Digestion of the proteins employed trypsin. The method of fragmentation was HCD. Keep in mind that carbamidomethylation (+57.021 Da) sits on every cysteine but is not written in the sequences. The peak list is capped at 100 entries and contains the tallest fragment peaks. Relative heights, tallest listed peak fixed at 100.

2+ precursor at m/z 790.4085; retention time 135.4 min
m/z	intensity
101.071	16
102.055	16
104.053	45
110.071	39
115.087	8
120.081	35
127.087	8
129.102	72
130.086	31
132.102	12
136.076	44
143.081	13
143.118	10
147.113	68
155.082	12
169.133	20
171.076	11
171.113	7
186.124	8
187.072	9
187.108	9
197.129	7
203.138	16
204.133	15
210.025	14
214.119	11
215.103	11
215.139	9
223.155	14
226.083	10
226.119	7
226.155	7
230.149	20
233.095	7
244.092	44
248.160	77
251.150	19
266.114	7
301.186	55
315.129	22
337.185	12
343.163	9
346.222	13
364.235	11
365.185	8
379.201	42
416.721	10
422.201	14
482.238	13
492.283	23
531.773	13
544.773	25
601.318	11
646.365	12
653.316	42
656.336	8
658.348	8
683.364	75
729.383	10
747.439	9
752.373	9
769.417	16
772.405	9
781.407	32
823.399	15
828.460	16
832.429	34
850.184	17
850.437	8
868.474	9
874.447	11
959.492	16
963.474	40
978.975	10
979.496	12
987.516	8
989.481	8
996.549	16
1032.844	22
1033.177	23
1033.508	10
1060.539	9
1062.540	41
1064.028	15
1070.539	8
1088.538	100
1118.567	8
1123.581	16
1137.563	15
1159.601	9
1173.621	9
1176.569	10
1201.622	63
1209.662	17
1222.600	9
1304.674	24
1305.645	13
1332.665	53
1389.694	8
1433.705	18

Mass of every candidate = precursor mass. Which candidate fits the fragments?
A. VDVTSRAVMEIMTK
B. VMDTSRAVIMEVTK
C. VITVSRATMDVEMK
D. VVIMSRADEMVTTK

Selected: A, VDVTSRAVMEIMTK.

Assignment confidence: firm, 99%
Ion assignments: 102.055 imm. E; 104.053 imm. M; 129.102 y1-H2O+; 130.086 y1-NH3+; 147.113 y1+; 187.108 a2+; 215.103 b2+; 230.149 y2-H2O+; 248.160 y2+; 379.201 y3+; 492.283 y4+; 544.773 b10++; 601.318 b11++; 658.348 b6+; 683.364 y12++; 729.383 b7+; 752.373 y6+; 781.407 prec-H2O++; 828.460 b8+; 959.492 b9+; 1060.539 a10+; 1070.539 b10-H2O+; 1088.538 b10+; 1173.621 a11+; 1201.622 b11+; 1304.674 a12+; 1332.665 b12+; 1433.705 b13+
Further peaks fit a co-eluting peptide: RELQELVQYPVEHPDKFLK [z=3] - 656.336 b5+; 747.439 y6+; 769.417 b6+; 996.549 b8+; 1209.662 y10+